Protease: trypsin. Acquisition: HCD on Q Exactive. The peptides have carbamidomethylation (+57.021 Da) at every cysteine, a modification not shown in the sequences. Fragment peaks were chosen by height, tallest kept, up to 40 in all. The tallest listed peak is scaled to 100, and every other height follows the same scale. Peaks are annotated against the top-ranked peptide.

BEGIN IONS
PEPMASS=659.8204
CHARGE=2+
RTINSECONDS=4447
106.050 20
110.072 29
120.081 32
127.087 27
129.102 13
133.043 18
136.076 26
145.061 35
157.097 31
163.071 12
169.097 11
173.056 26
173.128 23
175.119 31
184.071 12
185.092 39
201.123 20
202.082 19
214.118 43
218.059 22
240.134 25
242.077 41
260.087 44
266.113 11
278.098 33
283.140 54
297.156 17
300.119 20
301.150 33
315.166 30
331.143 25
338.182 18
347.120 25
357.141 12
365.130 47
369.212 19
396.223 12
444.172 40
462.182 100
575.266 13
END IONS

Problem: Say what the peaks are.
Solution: y1 +S = 106.050, y2 +G = 163.071, y3 +N(deam) = 278.098, y4 +S = 365.130, y5 +P = 462.182, y6 +L = 575.266, b2 +VN = 214.118, b3 +S = 301.150, y2-H2O = 145.061, y3-H2O = 260.087, y4-H2O = 347.120, y5-H2O = 444.172, b3-H2O = 283.140, b4-H2O = 396.223, int(PS-CO) = 157.097, int(N(deam)G) = 173.056, int(SL-CO) = 173.128, int(NS-H2O) = 184.071, int(PS) = 185.092, int(SL) = 201.123, int(NS) = 202.082, int(GC) = 218.059, int(NSL-H2O) = 297.156, int(PSN(deam)) = 300.119, int(NSL) = 315.166, int(LGC) = 331.143, int(PSN(deam)G) = 357.141, immonium C(cam) = 133.043

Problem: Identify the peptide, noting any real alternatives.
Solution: VNSLLGCLPSN(deam)GS
Reliability: confident, 99%

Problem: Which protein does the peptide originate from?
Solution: Hemopexin (HPX, A0A6I9I7Y0), residues 443 to 455.

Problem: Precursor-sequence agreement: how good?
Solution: The theoretical value, m/z 659.8190, yields a relative error of +2.1 ppm.

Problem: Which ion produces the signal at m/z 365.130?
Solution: The peak at m/z 365.130 is the ion y4, which here means the last 4 residues (SNGS), charge 1+.